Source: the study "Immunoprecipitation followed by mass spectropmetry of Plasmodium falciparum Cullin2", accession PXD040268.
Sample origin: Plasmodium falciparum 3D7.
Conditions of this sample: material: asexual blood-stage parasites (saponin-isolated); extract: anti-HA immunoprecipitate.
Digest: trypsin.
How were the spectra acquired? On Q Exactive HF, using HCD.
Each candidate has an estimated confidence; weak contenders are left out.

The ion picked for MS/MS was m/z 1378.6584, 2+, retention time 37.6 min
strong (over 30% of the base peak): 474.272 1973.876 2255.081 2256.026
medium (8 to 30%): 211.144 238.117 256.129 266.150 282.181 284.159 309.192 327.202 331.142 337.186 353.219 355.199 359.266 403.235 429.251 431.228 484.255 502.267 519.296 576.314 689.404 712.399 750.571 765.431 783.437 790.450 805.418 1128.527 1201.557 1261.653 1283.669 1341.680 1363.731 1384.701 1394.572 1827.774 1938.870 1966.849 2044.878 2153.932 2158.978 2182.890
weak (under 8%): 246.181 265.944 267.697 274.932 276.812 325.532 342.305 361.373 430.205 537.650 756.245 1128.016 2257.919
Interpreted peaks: 246.181 y2, 359.266 y3, 519.296 y4, 576.314 y5, 689.404 y6, 790.450 y7, 1973.876 y18, 2044.878 y19, 2255.081 y21, 1128.016 y21^2, 1201.557 y22^2, 256.129 b3, 355.199 b4, 502.267 b5, 712.399 b7, 783.437 b8, 1394.572 b13, 1966.849 b19, 238.117 b3-18, 337.186 b4-18, 484.255 b5-18, 765.431 b8-18, 327.202 a4, 474.272 a5, 1938.870 a19, 211.144 internal PL, 266.150 internal PSV-18, 282.181 internal PLA, 284.159 internal PSV, 331.142 internal LGC[Carbamidomethyl], 429.251 internal FPLA, 431.228 internal PSVF, 1128.527 y21^2+i
Proposed peptides:
- APSVFPLAPC[Carbamidomethyl]C[Carbamidomethyl]GDTPSSTVTLGC[Carbamidomethyl]LVK + a sodium ion in place of a proton (+21.982 Da) (site open) - 40%
- anything else - 60%